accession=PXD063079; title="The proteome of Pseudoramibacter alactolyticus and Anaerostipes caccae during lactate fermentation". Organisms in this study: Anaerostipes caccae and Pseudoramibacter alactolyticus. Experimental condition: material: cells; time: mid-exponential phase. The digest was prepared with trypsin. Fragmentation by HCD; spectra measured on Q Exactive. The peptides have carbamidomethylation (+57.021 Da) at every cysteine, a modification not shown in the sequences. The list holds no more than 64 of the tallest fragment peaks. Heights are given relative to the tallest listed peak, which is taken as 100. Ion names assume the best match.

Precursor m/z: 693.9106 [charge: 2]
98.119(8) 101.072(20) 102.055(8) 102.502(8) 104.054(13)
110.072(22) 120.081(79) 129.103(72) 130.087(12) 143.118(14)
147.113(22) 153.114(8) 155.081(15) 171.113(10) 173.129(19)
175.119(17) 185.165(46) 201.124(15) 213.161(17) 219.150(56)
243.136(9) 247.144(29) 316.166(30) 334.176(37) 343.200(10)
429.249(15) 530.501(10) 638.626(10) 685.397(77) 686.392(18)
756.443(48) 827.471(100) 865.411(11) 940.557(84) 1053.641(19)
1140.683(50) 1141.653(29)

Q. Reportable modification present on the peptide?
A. No modification to report.

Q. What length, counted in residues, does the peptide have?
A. 13 residues.

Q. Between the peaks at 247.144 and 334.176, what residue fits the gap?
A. Gap 87.032: serine (S), residue mass 87.032.

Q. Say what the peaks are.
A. 175.119 [y(1)]; 685.397 [y(6)]; 343.200 [y(6)++]; 756.443 [y(7)]; 827.471 [y(8)]; 940.557 [y(9)]; 1053.641 [y(10)]; 1140.683 [y(11)]; 247.144 [b(2)]; 334.176 [b(3)]; 316.166 [b(3)-H2O]; 429.249 [b(4)-H2O]; 219.150 [a(2)]; 173.129 [int. SI-CO]; 201.124 [int. SI]; 102.055 [E immonium]; 120.081 [F immonium]

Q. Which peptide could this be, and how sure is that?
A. FVSIIAAPEGVKR 99%

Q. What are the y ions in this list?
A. y1, y6, y7, y8, y9, y10 and y11.

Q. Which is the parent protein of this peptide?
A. Uracil phosphoribosyltransferase (upp, B0M939, Anaerostipes caccae), residues 158 to 170.

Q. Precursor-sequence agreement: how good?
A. Theoretical m/z 693.9088; mass error +2.6 ppm.

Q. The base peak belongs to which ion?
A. m/z 827.471 is due to y(8), that is, the last 8 residues (AAPEGVKR), charge 1+.